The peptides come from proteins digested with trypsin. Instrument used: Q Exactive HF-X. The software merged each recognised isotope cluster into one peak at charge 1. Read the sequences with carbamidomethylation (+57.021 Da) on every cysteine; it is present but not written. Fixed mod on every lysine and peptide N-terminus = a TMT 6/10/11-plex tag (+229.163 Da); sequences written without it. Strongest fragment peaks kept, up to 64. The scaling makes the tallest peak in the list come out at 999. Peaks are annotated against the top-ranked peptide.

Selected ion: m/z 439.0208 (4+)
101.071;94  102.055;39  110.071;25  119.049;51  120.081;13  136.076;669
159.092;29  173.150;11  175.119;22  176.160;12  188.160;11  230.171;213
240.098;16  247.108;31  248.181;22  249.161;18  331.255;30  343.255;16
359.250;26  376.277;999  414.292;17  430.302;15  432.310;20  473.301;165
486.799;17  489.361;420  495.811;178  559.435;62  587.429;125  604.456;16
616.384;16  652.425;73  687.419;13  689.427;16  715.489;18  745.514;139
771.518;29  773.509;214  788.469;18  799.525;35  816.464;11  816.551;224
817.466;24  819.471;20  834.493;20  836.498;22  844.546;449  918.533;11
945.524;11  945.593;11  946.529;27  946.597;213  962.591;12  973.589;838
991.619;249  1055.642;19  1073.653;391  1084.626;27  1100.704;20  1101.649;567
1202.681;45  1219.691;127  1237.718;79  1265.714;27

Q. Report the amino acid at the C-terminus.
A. K (lysine).

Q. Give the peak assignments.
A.
| m/z | ion |
|---|---|
| 376.277 | y1 |
| 489.361 | y2 |
| 652.425 | y3 |
| 587.429 | b1 |
| 773.509 | b2 |
| 844.546 | b3 |
| 973.589 | b4 |
| 1101.649 | b5 |
| 359.250 | y1-17 |
| 1084.626 | b5-17 |
| 559.435 | a1 |
| 745.514 | a2 |
| 816.551 | a3 |
| 945.593 | a4 |
| 1073.653 | a5 |
| 101.071 | Imm-Q |
| 102.055 | Imm-E |
| 136.076 | Imm-Y |
| 159.092 | Imm-W |
| 230.171 | whole tag |

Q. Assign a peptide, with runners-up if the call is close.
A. KWAEQYLK, 99%

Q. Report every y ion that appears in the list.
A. y1, y2 and y3.